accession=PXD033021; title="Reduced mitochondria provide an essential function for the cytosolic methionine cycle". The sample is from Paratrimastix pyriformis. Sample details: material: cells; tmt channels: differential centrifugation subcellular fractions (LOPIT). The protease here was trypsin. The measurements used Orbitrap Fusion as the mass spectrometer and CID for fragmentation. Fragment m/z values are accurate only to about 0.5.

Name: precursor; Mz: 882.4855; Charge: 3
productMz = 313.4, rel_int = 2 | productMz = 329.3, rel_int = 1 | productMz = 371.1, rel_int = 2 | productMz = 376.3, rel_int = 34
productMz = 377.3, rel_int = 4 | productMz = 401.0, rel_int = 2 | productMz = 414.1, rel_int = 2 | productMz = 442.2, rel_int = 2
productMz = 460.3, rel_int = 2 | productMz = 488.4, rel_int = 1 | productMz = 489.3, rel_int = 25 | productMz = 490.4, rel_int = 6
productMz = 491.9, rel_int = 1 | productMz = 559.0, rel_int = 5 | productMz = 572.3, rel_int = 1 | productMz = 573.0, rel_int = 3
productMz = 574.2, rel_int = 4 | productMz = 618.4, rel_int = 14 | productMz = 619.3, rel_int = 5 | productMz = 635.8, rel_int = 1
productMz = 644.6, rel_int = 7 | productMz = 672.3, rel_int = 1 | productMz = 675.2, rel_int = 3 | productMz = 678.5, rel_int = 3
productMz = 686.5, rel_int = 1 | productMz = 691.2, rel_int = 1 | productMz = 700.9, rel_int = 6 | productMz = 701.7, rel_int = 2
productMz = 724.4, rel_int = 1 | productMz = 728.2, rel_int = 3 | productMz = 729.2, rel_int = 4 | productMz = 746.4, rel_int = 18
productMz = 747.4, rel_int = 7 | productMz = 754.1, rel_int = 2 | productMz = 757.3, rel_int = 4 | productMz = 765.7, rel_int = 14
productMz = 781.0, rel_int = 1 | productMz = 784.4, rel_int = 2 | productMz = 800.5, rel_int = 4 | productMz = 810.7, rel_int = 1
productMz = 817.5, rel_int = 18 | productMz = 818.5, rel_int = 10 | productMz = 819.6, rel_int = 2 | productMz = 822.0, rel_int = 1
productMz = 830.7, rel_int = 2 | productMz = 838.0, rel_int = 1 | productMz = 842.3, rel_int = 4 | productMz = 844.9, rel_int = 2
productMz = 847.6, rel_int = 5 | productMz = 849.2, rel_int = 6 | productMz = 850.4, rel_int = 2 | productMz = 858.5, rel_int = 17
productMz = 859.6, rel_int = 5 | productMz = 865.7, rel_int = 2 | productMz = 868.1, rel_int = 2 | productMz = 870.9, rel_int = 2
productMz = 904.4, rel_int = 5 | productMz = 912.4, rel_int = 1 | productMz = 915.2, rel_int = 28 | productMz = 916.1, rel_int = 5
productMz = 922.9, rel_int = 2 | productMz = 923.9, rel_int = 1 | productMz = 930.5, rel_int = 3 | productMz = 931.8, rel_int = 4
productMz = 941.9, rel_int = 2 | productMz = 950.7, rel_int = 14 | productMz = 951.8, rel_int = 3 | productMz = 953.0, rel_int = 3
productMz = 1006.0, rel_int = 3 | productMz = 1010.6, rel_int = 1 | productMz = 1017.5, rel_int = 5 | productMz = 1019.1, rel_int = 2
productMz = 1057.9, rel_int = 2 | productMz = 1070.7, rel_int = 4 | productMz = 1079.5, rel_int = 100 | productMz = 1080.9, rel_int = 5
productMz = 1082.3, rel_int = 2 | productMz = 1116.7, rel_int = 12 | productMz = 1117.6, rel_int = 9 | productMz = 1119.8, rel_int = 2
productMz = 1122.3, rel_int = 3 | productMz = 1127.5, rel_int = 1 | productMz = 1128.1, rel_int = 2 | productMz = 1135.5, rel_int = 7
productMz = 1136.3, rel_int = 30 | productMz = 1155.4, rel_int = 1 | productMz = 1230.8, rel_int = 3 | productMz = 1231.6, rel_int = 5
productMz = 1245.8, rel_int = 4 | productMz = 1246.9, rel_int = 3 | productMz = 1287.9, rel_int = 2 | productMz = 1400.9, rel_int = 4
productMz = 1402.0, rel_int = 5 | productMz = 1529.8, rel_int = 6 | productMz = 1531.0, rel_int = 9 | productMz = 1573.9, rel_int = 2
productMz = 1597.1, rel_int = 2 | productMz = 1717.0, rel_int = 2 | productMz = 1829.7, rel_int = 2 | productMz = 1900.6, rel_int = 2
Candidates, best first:
  (tmt)-C(cam)ALTGDGLVNGLEWLAQELK(tmt): firm, 99%
Modifications: a TMT 6/10/11-plex tag on the N-terminus, carbamidomethylation on C1 and a TMT 6/10/11-plex tag on K20
Molecular formula: C112[13C]8H195N27[15N]2O35S
Share of listed intensity explained: 64%
Backbone bonds with an ion: 11 of 19
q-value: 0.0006
From protein: ADP-ribosylation factor 1 (PAPYR_8108, A0ABQ8UBF6)
Observed mass: 2644.435 Da
Matched peaks: 1079.5: b18++, 376.3: y1, 915.2: b15++, 489.3: y2, 817.5: y5, 746.4: y4, 858.5: b14++, 950.7: b16++, 765.7: y11++ or b13++, 618.4: y3, 1116.7: y7, 818.5: y5 13C, 1117.6: y7 13C, 747.4: y4 13C, 1135.5: b19++, 490.4: y2 13C, 700.9: b12++, 1017.5: b8, 619.3: y3 13C, 904.4: b7, 377.3: y1 13C, 574.2: b3, 1400.9: b12, 1245.8: y8, 800.5: y5-NH3, 930.5: y6, 1246.9: y8 13C